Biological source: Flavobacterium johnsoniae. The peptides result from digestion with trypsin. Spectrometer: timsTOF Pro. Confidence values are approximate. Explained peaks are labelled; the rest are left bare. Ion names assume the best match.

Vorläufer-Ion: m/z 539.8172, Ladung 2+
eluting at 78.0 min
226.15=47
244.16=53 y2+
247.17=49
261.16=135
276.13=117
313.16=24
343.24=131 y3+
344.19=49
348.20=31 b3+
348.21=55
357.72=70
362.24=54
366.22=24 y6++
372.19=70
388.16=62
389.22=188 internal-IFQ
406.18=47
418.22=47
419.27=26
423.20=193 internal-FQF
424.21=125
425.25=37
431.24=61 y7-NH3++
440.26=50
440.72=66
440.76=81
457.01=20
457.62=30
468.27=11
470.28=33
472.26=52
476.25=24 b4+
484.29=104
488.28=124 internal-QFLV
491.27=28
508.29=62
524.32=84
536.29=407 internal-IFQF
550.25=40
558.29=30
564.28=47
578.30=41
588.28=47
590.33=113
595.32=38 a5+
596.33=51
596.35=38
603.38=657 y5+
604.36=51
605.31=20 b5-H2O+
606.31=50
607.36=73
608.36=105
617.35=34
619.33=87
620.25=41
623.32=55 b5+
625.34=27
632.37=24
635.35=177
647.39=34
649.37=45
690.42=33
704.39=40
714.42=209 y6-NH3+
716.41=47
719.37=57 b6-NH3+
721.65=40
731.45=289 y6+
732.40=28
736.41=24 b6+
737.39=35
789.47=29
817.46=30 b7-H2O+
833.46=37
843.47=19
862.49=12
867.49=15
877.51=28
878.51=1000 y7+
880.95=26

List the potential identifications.
SIFQFLVPK - secure, 99%

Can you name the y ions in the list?
y2, y3, y5, y6 and y7.

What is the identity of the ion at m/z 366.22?
The m/z 366.22 peak is y6++, meaning the last 6 residues (QFLVPK), charge 2+.